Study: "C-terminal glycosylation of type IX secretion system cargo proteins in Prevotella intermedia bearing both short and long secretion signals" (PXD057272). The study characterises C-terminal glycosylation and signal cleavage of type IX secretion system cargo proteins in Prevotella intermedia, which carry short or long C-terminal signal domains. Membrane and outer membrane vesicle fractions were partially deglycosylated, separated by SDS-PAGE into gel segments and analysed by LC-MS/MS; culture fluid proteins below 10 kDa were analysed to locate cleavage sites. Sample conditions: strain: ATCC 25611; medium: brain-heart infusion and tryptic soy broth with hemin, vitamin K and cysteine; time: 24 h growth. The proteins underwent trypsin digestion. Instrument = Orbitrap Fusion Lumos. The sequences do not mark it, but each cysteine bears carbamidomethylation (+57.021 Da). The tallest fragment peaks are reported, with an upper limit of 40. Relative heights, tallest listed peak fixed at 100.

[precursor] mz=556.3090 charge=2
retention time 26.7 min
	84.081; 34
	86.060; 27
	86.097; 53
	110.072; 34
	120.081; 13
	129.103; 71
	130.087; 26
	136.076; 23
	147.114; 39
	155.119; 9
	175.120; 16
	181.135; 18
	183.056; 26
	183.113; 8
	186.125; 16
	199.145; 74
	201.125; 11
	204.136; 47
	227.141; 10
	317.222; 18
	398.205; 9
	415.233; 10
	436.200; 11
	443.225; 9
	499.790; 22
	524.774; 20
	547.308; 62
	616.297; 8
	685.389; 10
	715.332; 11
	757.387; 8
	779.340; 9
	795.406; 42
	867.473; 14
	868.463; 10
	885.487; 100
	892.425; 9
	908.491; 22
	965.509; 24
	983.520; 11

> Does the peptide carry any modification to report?
Yes. Mods: acetylation on the N-terminus.

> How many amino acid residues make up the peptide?
Residue count: 10.

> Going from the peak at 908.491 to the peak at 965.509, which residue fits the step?
They sit 57.018 apart, and that matches glycine (G) (residue mass 57.021).

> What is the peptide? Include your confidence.
(+42.01)-ALGERPEIGK (very likely)

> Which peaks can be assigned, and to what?
147.11 y1
204.14 y2
317.22 y3
885.49 y8
499.79 y9^2+
227.14 b2
795.41 b7
398.21 b7^2+
908.49 b8
965.51 b9
129.10 y1-H2O
130.09 y1-NH3
186.13 y2-H2O
867.47 y8-H2O
868.46 y8-NH3
86.06 a1
199.15 a2
547.31 prec-H2O^2+
84.08 immonium K-NH3
86.10 immonium L/I